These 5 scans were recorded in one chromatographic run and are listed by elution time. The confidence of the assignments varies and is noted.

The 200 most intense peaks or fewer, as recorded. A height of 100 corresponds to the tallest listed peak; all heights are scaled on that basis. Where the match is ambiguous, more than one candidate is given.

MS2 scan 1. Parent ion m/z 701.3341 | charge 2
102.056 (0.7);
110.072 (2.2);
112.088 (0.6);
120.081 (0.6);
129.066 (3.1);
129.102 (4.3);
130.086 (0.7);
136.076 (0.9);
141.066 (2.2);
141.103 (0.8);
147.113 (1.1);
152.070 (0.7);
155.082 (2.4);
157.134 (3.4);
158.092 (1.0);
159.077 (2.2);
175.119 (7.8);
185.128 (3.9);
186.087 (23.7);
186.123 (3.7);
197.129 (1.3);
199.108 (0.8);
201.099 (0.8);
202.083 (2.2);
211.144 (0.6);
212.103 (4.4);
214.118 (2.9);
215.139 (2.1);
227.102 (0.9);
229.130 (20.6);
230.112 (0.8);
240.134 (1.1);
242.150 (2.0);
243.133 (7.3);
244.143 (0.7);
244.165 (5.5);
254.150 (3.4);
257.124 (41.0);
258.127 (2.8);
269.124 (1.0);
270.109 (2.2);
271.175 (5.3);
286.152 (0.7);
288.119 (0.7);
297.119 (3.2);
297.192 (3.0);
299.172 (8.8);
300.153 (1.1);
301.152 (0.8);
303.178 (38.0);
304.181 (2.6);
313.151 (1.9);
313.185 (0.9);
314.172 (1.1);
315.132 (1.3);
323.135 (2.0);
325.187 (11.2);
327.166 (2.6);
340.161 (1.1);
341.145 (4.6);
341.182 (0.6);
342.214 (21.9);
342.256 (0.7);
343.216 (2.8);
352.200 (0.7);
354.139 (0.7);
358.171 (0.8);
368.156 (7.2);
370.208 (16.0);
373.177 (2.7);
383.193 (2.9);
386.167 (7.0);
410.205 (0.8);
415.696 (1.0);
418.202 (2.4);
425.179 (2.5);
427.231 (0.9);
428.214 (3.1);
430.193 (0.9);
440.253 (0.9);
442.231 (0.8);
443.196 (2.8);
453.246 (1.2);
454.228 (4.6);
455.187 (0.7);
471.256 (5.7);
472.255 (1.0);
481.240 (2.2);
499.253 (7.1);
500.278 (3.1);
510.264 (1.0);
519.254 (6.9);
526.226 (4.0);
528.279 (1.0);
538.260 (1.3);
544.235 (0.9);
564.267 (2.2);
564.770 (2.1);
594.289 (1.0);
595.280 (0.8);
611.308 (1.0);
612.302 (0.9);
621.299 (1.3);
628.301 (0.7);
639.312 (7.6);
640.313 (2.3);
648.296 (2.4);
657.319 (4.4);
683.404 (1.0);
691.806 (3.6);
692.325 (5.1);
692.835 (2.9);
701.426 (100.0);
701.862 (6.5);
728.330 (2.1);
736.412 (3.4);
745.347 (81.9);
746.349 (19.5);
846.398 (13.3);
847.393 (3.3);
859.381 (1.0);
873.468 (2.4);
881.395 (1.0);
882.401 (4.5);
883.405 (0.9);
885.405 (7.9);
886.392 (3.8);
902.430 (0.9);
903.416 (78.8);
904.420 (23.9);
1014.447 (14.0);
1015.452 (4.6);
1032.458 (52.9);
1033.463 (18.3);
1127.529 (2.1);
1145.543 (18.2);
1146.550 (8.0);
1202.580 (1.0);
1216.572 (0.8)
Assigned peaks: nothing assigned
Likeliest peptide: no reliable match

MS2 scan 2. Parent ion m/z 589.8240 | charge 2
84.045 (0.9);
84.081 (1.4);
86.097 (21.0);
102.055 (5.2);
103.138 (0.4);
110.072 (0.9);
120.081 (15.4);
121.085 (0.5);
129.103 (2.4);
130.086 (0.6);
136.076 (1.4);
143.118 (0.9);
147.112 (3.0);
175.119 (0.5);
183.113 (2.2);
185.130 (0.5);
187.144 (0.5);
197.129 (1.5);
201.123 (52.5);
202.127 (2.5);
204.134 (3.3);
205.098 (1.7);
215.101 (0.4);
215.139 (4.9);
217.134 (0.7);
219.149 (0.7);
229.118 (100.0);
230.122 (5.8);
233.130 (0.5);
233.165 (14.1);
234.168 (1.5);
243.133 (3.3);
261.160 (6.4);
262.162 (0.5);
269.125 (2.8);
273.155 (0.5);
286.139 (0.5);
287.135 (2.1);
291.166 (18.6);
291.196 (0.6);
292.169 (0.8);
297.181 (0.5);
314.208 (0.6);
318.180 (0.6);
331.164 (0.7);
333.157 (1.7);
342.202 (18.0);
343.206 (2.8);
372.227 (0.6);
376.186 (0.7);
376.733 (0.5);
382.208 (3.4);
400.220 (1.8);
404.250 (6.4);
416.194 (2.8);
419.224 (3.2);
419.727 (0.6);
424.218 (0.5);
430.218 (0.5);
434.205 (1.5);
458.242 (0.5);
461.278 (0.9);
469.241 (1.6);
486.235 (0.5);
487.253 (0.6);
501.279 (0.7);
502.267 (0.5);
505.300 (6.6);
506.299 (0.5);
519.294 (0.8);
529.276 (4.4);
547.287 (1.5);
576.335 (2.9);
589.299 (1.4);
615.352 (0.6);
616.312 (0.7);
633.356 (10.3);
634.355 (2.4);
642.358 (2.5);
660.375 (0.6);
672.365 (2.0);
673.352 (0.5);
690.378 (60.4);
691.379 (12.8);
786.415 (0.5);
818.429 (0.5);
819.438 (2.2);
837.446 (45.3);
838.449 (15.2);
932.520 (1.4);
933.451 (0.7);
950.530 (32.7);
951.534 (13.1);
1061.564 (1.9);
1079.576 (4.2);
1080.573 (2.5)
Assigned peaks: nothing assigned
Likeliest peptide: not identified

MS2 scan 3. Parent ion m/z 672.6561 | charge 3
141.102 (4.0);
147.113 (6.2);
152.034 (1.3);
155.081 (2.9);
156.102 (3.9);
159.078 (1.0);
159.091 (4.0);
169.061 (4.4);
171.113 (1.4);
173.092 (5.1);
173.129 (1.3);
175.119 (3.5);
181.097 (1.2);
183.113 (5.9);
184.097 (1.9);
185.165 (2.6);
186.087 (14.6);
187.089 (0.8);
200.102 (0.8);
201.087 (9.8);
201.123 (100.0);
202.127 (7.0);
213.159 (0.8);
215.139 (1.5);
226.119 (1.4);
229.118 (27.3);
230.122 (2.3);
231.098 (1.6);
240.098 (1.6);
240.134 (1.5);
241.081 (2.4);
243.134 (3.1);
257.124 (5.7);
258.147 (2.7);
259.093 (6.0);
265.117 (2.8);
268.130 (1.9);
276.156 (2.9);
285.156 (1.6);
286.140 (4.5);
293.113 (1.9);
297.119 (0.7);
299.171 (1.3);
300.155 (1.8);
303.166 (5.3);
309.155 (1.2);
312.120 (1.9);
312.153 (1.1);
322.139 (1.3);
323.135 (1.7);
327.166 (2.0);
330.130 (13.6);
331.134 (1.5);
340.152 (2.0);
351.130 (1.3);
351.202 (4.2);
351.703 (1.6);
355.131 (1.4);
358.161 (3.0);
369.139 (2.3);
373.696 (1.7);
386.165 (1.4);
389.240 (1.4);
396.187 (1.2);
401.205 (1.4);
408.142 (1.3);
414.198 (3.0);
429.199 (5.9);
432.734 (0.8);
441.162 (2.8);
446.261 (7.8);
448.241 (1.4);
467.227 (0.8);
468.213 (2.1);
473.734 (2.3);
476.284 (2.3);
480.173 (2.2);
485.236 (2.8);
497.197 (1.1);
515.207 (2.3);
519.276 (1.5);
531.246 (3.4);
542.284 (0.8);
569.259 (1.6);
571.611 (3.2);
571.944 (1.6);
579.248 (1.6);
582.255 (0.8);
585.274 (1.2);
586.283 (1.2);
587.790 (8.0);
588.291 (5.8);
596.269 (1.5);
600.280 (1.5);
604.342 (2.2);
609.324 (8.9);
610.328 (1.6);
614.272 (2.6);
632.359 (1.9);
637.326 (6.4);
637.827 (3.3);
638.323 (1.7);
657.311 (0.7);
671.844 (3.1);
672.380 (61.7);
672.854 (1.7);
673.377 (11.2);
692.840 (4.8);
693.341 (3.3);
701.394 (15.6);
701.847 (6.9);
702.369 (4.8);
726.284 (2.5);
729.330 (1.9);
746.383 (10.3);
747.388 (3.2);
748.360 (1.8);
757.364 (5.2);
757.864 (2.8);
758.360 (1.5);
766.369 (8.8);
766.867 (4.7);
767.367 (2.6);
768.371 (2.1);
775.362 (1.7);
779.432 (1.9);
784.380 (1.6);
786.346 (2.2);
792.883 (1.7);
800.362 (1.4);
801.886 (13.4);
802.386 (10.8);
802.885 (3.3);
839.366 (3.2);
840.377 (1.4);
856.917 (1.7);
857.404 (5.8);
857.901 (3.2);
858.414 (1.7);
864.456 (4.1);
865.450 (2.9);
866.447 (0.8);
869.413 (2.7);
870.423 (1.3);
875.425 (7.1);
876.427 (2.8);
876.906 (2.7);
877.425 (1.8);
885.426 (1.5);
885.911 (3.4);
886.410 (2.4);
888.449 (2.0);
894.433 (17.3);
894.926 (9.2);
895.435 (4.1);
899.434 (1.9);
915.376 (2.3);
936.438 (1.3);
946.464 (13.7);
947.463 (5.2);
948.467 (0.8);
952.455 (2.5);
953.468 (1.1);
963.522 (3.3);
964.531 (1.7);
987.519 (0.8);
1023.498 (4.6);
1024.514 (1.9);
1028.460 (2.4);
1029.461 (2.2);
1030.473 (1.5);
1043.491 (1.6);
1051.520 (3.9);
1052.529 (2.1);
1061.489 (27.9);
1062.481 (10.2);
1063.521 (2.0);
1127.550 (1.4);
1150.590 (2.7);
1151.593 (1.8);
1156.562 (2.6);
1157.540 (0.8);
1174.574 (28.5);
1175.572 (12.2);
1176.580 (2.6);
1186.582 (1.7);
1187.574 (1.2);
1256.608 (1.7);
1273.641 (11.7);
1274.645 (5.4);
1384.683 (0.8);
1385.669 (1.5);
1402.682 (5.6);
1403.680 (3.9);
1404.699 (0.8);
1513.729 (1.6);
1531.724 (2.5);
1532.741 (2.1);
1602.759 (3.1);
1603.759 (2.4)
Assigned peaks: a2+ at 201.123, y10+ at 1174.574, y9+ at 1061.489, b2+ at 229.118, y16++ at 894.433, GQ internal at 186.087, y8+ at 946.464, AEE internal at 330.130, y14++ at 801.886, y10+ isotope at 1175.572, y11+ at 1273.641, y14++ isotope at 802.386, y6+ at 746.383, AE internal at 201.087, y13++ at 766.369, y10++ at 587.790, y4+ at 446.261, y7+ at 875.425, a2+ isotope at 202.127, y12++ at 701.847, y11++ at 637.326, y1+ at 147.113, EE internal at 259.093, AEEV internal at 429.199, y10++ isotope at 588.291, GQA internal at 257.124, y12+ at 1402.682, y11+ isotope at 1274.645, y13-H2O++ at 757.364, y8+ isotope at 947.463, AE-CO internal at 173.092, y12-H2O++ at 692.840, y13++ isotope at 766.867, b3+ at 286.140, y12+ isotope at 1403.680, y9++ at 531.246, y16-NH3++ at 885.911, y11++ isotope at 637.827, y14++ 2nd isotope at 802.885, y12-H2O++ isotope at 693.341, y6+ isotope at 747.388, y14+ at 1602.759, LE internal at 243.134, EEV internal at 358.161, b4+ at 414.198, y2+ at 276.156, y13-H2O++ isotope at 757.864, b5+ at 485.236, y7+ isotope at 876.427, a3+ at 258.147, b6+ at 614.272, VL-CO internal at 185.165, y13++ 2nd isotope at 767.367, y10-H2O+ at 1156.562, y10+ 2nd isotope at 1176.580, y13+ at 1531.724, EE-H2O internal at 241.081, y14+ isotope at 1603.759, y16-NH3++ isotope at 886.410, b2+ isotope at 230.122, y8++ at 473.734, b5-NH3+ at 468.213, EEV-H2O internal at 340.152, b3-H2O+ at 268.130, AEE-H2O internal at 312.120, y7+ 2nd isotope at 877.425, LDA internal at 300.155, y14-H2O++ at 792.883, y11-NH3+ at 1256.608, y11++ 2nd isotope at 638.323, y15-H2O++ at 856.917, y6++ at 373.696, y13-H2O+ at 1513.729, EE-CO internal at 231.098, y12-NH3+ at 1385.669, y16-H2O++ at 885.426, y13-H2O++ 2nd isotope at 758.360, b6-H2O+ at 596.269, LE-CO internal at 215.139, AEE internal isotope at 331.134, GQAE internal at 386.165, LG internal at 171.113, y3+ at 389.240, LGQ internal at 299.171, a6+ at 586.283, b4-H2O+ at 396.187, y12-H2O+ at 1384.683, b5-H2O+ at 467.227, y10-NH3+ at 1157.540, VL internal at 213.159, GQ internal isotope at 187.089, QA internal at 200.102, y8+ 2nd isotope at 948.467
Likeliest peptide: DLGQAEEVLDAEH[Oxidation]FGLEK
Estimated probability: 0.35
Runners-up: something else [0.65]

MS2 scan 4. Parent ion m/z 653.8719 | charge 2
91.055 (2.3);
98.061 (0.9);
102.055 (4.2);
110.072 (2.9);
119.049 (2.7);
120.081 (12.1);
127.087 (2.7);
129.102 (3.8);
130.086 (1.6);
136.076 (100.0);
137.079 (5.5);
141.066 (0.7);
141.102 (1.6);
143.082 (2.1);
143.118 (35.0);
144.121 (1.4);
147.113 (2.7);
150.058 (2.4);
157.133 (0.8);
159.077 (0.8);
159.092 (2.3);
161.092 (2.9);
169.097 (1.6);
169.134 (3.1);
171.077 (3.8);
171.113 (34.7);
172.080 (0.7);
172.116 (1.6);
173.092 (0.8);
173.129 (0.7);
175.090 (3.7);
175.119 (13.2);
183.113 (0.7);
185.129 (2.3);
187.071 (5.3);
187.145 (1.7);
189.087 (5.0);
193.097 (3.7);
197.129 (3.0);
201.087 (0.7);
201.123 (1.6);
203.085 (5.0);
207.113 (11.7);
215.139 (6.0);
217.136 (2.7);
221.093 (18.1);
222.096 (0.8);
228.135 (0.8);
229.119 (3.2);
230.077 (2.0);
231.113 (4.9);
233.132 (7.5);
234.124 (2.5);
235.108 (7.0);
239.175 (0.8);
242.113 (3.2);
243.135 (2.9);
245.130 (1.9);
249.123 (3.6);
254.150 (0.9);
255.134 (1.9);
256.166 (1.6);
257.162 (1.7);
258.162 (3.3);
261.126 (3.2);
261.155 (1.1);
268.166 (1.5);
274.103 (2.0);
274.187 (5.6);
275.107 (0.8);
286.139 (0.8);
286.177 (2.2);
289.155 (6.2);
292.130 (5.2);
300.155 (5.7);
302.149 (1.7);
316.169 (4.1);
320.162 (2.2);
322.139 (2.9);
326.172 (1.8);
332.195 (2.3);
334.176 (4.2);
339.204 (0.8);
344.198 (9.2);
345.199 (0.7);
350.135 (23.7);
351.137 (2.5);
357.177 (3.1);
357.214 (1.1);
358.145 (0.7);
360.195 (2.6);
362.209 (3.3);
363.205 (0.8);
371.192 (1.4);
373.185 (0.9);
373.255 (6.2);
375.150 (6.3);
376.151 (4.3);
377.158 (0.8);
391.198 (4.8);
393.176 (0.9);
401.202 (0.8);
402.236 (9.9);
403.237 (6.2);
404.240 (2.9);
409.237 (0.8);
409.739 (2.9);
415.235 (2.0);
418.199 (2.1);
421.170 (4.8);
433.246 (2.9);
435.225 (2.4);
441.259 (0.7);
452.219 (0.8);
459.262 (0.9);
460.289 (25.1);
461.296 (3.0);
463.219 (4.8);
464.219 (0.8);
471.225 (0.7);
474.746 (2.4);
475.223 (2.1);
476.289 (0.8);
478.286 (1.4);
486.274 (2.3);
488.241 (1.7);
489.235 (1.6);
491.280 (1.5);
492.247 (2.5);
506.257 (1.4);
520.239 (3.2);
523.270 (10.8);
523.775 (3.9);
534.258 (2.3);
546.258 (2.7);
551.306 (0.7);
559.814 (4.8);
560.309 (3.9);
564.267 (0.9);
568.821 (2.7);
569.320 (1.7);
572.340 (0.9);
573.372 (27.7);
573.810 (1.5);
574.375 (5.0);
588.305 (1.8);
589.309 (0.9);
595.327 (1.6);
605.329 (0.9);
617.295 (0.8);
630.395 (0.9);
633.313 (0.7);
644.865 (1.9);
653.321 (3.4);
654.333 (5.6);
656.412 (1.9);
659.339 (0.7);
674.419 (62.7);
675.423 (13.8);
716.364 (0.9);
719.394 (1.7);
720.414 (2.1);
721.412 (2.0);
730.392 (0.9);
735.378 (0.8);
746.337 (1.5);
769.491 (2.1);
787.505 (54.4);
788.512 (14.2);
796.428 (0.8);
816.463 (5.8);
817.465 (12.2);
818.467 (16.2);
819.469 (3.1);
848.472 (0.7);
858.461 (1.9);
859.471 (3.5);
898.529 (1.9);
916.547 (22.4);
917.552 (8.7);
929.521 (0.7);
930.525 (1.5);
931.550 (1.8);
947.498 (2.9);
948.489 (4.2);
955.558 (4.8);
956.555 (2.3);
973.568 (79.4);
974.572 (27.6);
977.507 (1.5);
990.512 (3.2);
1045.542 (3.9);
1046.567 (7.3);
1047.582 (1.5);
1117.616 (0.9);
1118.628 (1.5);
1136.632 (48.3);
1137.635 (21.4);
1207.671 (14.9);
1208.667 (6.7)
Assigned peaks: nothing assigned
Likeliest peptide: no peptide assigned

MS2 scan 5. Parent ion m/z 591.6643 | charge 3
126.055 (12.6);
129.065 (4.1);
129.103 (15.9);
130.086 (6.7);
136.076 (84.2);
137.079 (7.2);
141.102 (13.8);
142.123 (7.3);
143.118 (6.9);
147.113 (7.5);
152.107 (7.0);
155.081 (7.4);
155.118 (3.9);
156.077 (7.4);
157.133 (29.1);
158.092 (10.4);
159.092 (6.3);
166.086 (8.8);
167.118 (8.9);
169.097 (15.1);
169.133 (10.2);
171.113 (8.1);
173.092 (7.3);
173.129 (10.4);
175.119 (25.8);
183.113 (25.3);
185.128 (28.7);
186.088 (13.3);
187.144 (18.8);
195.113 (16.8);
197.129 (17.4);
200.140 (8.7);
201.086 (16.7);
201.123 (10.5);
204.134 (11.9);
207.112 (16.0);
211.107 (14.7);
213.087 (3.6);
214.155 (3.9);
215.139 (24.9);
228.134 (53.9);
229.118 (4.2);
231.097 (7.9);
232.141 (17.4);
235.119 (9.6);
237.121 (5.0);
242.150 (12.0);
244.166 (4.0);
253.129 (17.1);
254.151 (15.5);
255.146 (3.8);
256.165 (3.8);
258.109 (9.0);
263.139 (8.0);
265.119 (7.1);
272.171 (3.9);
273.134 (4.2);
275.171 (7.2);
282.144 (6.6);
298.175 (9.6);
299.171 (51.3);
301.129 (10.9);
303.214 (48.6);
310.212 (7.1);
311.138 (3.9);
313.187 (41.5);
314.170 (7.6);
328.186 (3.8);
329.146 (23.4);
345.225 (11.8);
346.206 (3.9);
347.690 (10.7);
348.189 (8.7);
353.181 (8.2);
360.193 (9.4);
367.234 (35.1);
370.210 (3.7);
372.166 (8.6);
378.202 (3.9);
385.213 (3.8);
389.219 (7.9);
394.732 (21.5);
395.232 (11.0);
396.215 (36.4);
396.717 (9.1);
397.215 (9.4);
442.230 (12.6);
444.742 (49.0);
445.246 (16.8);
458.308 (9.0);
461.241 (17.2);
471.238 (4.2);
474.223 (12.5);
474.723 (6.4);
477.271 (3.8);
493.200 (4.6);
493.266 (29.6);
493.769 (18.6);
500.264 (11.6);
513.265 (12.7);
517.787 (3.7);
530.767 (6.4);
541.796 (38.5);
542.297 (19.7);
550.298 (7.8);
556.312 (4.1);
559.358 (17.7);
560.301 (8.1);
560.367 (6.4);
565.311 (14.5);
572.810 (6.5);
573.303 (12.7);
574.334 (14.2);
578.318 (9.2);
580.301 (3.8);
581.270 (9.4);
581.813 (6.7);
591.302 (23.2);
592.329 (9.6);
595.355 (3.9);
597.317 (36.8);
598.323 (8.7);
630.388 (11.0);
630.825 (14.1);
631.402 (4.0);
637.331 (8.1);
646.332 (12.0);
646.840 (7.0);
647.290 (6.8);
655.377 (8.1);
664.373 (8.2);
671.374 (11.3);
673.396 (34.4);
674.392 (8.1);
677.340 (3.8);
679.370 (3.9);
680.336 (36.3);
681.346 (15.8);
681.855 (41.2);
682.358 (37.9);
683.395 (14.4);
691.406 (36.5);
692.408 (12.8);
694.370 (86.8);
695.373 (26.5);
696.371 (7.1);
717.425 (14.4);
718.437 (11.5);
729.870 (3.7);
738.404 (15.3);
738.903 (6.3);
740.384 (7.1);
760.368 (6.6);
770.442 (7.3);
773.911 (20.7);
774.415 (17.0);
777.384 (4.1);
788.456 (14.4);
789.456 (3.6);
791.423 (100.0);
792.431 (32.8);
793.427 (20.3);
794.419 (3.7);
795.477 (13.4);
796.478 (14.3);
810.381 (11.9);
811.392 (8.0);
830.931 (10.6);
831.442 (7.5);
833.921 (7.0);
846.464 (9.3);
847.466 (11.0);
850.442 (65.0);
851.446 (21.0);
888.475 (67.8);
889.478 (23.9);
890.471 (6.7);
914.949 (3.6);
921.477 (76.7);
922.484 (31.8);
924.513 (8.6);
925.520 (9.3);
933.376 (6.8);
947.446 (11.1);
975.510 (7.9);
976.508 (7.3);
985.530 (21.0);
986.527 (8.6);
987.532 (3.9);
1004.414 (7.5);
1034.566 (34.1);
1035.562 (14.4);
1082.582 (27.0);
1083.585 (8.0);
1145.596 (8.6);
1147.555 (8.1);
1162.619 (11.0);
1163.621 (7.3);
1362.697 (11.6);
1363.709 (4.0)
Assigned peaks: y13++ at 694.370, b11-H2O++ at 597.317, y1+ at 175.119, y5+ at 559.358, y2+ at 232.141, y7+ at 717.425, b7+ isotope at 796.478, b7+ at 795.477, y3+ at 345.225, y6+ at 630.388, y8+ isotope at 847.466, y1-NH3+ at 158.092, y8+ at 846.464, b8+ isotope at 925.520, b5-NH3+ at 578.318, y4+ at 458.308, b8+ at 924.513, b6-H2O+ at 664.373, y9+ at 975.510, y9+ isotope at 976.508, b5+ at 595.355
Likeliest peptide: LRIPDSIEESATLLGR isolated at M+3
Estimated probability: 0.90
Order taken from the database: L1-I3, P4-D5, S6-I7

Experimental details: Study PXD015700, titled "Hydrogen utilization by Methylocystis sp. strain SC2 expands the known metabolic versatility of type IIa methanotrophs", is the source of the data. The sample was obtained from Methylocystis hydrogenophila. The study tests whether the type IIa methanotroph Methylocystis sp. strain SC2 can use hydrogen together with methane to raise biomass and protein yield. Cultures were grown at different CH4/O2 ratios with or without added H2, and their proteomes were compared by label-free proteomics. Conditions of this sample: strain: SC2; material: cells. Peptides were produced with trypsin as the protease. The peptides were measured on Q Exactive.